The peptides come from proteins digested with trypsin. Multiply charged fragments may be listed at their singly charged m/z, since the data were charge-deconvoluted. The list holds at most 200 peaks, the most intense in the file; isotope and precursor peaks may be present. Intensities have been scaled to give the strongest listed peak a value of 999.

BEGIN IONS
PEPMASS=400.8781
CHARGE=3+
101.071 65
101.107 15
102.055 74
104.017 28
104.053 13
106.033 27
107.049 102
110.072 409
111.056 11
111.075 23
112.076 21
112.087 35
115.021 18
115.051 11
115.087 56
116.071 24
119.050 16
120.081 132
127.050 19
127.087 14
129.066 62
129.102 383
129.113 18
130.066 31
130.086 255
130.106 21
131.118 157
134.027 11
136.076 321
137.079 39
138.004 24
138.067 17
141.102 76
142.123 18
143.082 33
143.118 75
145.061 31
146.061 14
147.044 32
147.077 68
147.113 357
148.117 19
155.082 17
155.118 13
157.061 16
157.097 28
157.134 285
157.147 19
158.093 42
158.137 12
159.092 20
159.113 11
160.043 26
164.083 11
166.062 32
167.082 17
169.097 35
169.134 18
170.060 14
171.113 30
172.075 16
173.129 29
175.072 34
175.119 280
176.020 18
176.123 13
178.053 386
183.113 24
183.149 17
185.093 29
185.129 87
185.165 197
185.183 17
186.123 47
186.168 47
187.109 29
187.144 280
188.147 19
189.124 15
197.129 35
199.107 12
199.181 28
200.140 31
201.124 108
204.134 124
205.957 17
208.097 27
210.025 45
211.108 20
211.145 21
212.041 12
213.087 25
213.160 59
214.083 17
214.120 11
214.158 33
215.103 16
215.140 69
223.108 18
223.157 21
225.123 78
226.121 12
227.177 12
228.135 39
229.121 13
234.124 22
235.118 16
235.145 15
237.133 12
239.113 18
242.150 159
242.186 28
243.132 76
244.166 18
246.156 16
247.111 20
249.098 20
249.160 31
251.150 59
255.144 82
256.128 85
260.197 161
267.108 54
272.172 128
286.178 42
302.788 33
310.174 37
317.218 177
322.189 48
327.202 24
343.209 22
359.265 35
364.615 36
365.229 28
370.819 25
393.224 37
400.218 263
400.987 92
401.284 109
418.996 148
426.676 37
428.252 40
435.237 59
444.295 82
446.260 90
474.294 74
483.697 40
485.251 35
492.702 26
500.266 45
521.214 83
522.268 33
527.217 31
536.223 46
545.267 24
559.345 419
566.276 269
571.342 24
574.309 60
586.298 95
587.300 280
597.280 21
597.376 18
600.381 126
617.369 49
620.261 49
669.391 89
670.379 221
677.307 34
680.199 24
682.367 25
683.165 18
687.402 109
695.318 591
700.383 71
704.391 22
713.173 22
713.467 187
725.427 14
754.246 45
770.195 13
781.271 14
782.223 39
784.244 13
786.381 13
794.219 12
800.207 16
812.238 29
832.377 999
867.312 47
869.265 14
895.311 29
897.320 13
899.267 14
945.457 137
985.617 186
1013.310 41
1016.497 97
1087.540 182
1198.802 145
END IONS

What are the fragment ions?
{"175.119": "y1", "272.172": "y2", "435.237": "y3", "566.276": "y4", "695.318": "y5", "832.377": "y6", "945.457": "y7", "1016.497": "y8", "1087.540": "y9", "185.129": "b2", "158.093": "y1-NH3", "255.144": "y2-NH3", "677.307": "y5-H2O", "157.134": "a2", "322.189": "internal ALH", "393.224": "internal AALH", "102.055": "immonium E", "104.053": "immonium M", "110.072": "immonium H", "112.087": "immonium R-NH3", "129.113": "immonium R", "136.076": "immonium Y", "111.075": "immonium H 13C", "137.079": "immonium Y 13C", "158.137": "a2 13C", "176.123": "y1 13C"}

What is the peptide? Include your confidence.
LAALHEMYPR [confident]

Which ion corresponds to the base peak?
Ion y6 is the peak at m/z 832.377: the last 6 residues (HEMYPR), charge 1+.

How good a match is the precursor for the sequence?
The computed m/z is 400.8780; the error is therefore +0.3 ppm.

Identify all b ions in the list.
b2.